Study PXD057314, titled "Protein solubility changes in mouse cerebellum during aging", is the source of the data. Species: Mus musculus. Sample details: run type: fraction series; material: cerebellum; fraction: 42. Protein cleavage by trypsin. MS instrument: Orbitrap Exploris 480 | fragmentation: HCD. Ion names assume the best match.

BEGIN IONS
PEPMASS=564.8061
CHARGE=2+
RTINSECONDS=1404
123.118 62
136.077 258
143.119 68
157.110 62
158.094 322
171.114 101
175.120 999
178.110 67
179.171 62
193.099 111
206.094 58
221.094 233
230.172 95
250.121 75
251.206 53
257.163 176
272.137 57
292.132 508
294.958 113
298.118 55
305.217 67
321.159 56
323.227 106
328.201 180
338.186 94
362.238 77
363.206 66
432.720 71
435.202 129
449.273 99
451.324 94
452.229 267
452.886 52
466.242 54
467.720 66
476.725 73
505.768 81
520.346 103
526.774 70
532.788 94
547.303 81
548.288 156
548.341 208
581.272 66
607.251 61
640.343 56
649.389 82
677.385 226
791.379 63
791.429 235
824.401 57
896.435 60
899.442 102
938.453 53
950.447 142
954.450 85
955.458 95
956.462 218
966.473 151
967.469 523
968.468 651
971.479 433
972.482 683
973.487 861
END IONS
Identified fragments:
136.077 → imm. Y
157.110 → y1-H2O
158.094 → y1-NH3
175.120 → y1
305.217 → tag ion
321.159 → y2-NH3
338.186 → y2
362.238 → b1
435.202 → y3-NH3
449.273 → b2
452.229 → y3
520.346 → a3
548.341 → b3
581.272 → y4
649.389 → a4
677.385 → b4
791.429 → b5
Proposed peptides:
1. [TMTpro]-GSVENYR | confident
Molecular formula: C42[13C]7H78N12[15N]2O16
Monoisotopic mass: 1127.5896 Da
Precursor error: +7.1 ppm
Explained intensity: 31%
Cleavages seen: 6 of 6
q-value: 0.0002
Organism: Mus musculus
Precursor neutral mass: 1127.598 Da
Order taken from the database: none